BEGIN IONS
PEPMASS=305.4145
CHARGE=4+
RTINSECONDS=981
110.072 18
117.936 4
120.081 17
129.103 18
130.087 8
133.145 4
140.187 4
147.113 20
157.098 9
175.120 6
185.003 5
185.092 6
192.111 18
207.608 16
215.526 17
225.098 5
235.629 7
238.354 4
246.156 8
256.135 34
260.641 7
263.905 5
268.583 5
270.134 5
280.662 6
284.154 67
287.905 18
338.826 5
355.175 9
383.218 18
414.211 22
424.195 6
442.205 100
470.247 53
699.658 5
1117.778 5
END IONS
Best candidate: [-17.0265]-QSRSPLPSHAR - 99%
Chemical formula: C51H83N19O16 | Monoisotopic mass: 1217.6265 Da | Mass error: +1.9 ppm | Backbone bonds with an ion: 8 of 10 | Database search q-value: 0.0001 | Protein match: Isoform 4 of Myelin basic protein (Mbp, P04370-4) | Organism: Mus musculus | Neutral mass: 1217.629 Da | Residues whose order the peaks leave open: Q1-R3
Fragment assignments: 110.072 -> imm H, 157.098 -> internal SP-CO, 175.120 -> y1, 185.092 -> internal SP, 192.111 -> y3++, 225.098 -> internal SH, 235.629 -> y4++, 246.156 -> y2, 270.134 -> b5++, 284.154 -> y5++, 355.175 -> b3, 383.218 -> y3, 414.211 -> a4, 424.195 -> b4-H2O, 442.205 -> b4, 470.247 -> y4

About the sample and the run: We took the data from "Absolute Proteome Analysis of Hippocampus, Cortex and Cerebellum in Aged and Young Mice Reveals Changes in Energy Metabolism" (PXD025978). The sample was prepared from Mus musculus. Digestion of the proteins employed trypsin. Fragmentation was carried out by HCD, with Q Exactive HF as the instrument.